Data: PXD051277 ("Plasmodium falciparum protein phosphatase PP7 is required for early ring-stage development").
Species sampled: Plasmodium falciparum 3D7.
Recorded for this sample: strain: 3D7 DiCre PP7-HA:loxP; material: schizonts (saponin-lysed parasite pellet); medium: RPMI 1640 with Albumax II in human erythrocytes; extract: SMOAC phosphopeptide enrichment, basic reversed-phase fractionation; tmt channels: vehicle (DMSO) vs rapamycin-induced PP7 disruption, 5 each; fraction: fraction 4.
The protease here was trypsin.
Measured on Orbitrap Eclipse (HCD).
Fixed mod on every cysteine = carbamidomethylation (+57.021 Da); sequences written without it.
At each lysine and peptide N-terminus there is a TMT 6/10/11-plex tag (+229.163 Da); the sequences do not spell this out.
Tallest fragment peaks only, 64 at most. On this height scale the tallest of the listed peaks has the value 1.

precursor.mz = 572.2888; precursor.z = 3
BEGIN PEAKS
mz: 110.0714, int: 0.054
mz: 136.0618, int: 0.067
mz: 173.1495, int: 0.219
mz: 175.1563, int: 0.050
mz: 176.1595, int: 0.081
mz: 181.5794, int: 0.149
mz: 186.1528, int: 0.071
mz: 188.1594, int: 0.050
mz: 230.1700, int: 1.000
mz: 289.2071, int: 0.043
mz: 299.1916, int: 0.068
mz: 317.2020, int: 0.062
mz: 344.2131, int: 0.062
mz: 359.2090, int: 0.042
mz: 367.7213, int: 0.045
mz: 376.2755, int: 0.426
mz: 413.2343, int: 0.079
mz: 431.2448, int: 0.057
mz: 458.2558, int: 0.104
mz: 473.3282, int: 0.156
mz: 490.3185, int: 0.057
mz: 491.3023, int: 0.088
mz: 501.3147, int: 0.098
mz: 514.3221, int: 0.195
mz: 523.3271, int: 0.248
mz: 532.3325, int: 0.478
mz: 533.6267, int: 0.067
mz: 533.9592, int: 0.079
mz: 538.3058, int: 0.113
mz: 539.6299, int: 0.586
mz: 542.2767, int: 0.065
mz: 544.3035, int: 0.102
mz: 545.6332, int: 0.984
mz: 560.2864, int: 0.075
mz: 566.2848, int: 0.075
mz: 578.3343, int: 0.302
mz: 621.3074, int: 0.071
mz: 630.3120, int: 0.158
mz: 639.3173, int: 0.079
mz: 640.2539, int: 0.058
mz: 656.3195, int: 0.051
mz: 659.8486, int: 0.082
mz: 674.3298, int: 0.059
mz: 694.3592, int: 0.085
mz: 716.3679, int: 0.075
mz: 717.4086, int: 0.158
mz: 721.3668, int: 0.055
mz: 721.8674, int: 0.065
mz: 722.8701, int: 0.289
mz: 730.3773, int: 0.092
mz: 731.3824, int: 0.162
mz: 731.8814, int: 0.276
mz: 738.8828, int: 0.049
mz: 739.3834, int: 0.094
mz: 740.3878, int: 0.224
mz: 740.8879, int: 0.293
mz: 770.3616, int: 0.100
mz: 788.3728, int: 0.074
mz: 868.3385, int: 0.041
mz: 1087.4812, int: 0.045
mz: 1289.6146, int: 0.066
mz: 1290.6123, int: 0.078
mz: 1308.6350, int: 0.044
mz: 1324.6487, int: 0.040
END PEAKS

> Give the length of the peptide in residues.
10 residues in total.

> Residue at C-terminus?
It is lysine (K).

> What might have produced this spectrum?
S[+79.9663]NENNIRSDK [very strong, 99%]

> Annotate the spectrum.
230.1700  cleaved tag
539.6299  precursor-H3PO4³⁺
376.2755  y1
578.3343  y3
717.4086  y4-NH3
538.3058  y7²⁺
770.3616  b5-H3PO4
491.3023  y2
659.8486  y9²⁺
413.2343  b2-H3PO4
566.2848  precursor-H2O³⁺
621.3074  b9-H3PO4²⁺
542.2767  b3-H3PO4
640.2539  b3
656.3195  b4-H3PO4
367.7213  y4²⁺
359.2090  y4-NH3²⁺
868.3385  b5